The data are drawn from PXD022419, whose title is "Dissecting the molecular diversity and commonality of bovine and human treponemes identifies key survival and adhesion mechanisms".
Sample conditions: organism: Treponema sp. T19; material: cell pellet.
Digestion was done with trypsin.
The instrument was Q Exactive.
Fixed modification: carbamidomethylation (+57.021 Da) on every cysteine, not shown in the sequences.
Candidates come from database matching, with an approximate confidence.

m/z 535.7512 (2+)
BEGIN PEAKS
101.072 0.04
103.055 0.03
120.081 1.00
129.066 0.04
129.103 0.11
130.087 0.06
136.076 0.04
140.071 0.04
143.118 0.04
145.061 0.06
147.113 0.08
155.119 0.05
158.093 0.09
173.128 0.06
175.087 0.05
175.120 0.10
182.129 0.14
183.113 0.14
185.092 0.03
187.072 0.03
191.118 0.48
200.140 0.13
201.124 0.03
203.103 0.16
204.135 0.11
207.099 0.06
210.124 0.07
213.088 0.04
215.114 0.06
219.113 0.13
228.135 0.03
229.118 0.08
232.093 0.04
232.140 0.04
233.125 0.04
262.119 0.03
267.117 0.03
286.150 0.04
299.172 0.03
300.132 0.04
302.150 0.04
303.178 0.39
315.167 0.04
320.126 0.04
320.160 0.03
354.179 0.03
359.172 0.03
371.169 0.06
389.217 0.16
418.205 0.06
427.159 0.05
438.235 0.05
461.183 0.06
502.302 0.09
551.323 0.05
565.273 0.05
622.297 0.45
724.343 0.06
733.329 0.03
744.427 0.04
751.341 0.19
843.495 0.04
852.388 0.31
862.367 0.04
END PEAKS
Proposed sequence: AFTEGFDAGR
Match probability: 99%
Close rivals: -
Theoretical neutral mass: 1069.4829 Da
Matched intensity: 58%
Backbone bonds with an ion: 8 of 9
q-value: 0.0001
Precursor neutral mass: 1069.488 Da
Residues whose order the peaks leave open: A1-F2
What each peak is: 175.120 y1, 232.140 y2, 303.178 y3, 418.205 y4, 565.273 y5, 622.297 y6, 751.341 y7, 852.388 y8, 219.113 b2, 320.160 b3, 158.093 y1-NH3, 215.114 y2-NH3, 286.150 y3-NH3, 733.329 y7-H2O, 302.150 b3-H2O, 191.118 a2, 101.072 int(AG-CO), 129.066 int(AG), 187.072 int(EG), 320.126 int(GFD), 120.081 F immonium
Likely co-fragmented peptide: QVVELIGQGK [z=2] - 147.113 y1, 204.135 y2, 228.135 b2, 389.217 y4, 502.302 y5, 744.427 y7, 843.495 y8